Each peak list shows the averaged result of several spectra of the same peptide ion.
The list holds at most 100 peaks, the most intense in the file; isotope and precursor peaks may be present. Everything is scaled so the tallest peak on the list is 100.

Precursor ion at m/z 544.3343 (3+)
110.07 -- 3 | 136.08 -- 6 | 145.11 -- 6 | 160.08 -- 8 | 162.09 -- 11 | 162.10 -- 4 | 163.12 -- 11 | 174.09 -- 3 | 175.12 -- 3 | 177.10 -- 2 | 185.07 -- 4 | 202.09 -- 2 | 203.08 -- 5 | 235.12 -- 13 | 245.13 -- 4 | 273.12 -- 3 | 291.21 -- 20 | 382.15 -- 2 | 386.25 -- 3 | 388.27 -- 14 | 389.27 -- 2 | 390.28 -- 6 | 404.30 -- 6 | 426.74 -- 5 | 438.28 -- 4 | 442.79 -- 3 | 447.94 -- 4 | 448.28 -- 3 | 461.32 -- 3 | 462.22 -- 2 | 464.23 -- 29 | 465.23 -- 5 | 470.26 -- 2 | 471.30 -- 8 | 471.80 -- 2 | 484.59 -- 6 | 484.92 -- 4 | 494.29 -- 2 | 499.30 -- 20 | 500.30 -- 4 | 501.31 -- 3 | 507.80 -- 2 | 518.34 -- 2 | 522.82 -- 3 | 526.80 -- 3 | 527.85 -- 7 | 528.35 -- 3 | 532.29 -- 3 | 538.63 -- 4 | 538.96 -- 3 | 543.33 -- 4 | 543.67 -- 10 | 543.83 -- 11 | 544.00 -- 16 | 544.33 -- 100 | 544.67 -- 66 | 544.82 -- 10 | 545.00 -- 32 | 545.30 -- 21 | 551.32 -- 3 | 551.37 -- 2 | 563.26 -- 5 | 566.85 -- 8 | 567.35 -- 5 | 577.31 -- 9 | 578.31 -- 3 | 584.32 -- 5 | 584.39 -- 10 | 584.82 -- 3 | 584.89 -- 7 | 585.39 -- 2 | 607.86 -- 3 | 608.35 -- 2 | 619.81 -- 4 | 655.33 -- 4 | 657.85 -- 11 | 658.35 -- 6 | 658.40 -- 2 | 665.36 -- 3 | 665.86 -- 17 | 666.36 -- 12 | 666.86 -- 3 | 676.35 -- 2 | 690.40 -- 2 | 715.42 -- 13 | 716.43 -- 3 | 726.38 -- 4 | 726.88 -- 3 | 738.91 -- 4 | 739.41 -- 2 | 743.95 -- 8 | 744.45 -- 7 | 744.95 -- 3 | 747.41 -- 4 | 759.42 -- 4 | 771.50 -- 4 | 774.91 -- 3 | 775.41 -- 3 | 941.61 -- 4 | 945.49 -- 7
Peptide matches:
* (itraq4)-GFDILGIK(itraq4)PVQR	99%
Calculated mass: 1629.9810 Da; Intensity explained: 46%; Bonds covered: 7 of 11; Residues whose order the peaks leave open: G1-D3, P9-Q11
Fragment assignments: 544.33 is precursor+++, 544.67 is precursor+++ isotope, 545.00 is precursor+++ 2nd isotope, 464.23 is b3+, 499.30 is y4+, 584.39 is y9++, 577.31 is b4+, 566.85 is b8++, 471.30 is y7++, 527.85 is y8++, 584.89 is y9++ isotope, 145.11 is intact tag, 567.35 is b8++ isotope, 465.23 is b3+ isotope, 941.61 is y7+, 747.41 is b6+, 500.30 is y4+ isotope, 771.50 is y5+, 386.25 is y5++, 175.12 is y1+, 442.79 is y6++, 528.35 is y8++ isotope, 578.31 is b4+ isotope, 585.39 is y9++ 2nd isotope, 690.40 is b5+, 471.80 is y7++ isotope

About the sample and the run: Taxon: Plasmodium falciparum. How were the ions fragmented? By HCD.